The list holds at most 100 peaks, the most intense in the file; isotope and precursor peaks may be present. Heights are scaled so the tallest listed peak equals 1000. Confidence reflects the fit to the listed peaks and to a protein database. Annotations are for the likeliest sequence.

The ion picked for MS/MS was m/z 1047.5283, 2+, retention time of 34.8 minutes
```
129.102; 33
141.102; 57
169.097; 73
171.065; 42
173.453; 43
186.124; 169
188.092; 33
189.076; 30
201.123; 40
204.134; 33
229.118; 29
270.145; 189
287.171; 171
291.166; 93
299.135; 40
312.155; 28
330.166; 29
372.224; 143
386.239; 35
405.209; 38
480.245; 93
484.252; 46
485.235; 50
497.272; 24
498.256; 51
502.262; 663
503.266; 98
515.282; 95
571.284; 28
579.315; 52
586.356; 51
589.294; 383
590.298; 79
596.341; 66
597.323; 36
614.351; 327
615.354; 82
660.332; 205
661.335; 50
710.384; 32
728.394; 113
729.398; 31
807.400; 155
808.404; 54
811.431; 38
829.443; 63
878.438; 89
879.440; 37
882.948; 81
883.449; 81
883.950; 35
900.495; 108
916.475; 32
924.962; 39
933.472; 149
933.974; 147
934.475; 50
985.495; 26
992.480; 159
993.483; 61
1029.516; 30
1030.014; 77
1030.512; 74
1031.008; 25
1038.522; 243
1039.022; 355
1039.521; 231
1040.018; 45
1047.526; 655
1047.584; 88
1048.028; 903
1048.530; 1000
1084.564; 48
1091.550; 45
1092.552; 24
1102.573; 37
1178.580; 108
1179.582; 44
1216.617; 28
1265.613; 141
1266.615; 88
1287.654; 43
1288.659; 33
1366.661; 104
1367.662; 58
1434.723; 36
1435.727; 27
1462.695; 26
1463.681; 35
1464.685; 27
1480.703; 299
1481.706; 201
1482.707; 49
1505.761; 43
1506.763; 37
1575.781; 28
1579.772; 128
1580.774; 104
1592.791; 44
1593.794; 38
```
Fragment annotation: p^2+2i (1048.530) | p^2+i (1048.028) | y5 (502.262) | p^2 (1047.526) | y6 (589.294) | p-NH3^2 (1039.022) | b5 (614.351) | y15 (1480.703) | p-H2O^2 (1038.522) | p-NH3^2+i (1039.521) | y7 (660.332) | y15+i (1481.706) | int(TK(cam)) (287.171) | y2-H2O (186.124) | y10 (992.480) | y8 (807.400) | y18^2 (933.472) | y18^2+i (933.974) | y13 (1265.613) | y16 (1579.772) | b6 (728.394) | y12 (1178.580) | y14 (1366.661) | y16+i (1580.774) | y5+i (503.266) | b4 (515.282) | y3 (291.166) | y9 (878.438) | y13+i (1266.615) | b5+i (615.354) | y17^2+i (883.449) | y17^2 (882.948) | y6+i (590.298) | b5-H2O (596.341) | b7 (829.443) | y10+i (993.483) | y14+i (1367.662) | y8+i (808.404) | a5 (586.356) | b4-NH3 (498.256) | y7+i (661.335) | y18^2+2i (934.475) | y5-NH3 (485.235) | y15+2i (1482.707) | b10-H2O (1084.564) | y5-H2O (484.252) | y11 (1091.550) | p-NH3^2+2i (1040.018) | b15 (1592.791) | y12+i (1179.582) | b12 (1287.654) | b14 (1505.761) | int(SPN) (299.135) | a2 (201.123) | y18-NH3^2 (924.962) | y4 (405.209) | b7-H2O (811.431) | b15+i (1593.794) | b10 (1102.573) | b14+i (1506.763) | y9+i (879.440) | b13 (1434.723) | b5-NH3 (597.323) | y17^2+2i (883.950) | y15-NH3 (1463.681) | int(VTK(cam)) (386.239) | y2 (204.134) | b12+i (1288.659) | y1-H2O (129.102) | b6-H2O (710.384) | b8 (916.475) | b6+i (729.398) | b2 (229.118) | b3 (330.166) | b11 (1216.617) | b3-H2O (312.155) | y6-H2O (571.284) | b13+i (1435.727) | y15-NH3+i (1464.685) | y15-H2O (1462.695) | b9-H2O (985.495) | b4-H2O (497.272) | y11+i (1092.552)
Peptide: EVTK(cam)VNTSSVNAFASPNSGK (high)
Modifications: carbamidomethylation on K4
Molecular formula: C88H144N26O33
Calculated mass: 2093.0389 Da
Precursor error: +1.5 ppm
Matched intensity: 89%
Order not shown by the fragments: E1-V2, G19-K20

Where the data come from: Species in the dataset: Sulfurospirillum multivorans and Sulfurospirillum cavolei NBRC 109482. The sample: material: cells; extract: crude extract, short SDS gel cleanup. Digestion was done with trypsin. Peptides were fragmented with HCD and the spectra were recorded on Orbitrap Fusion.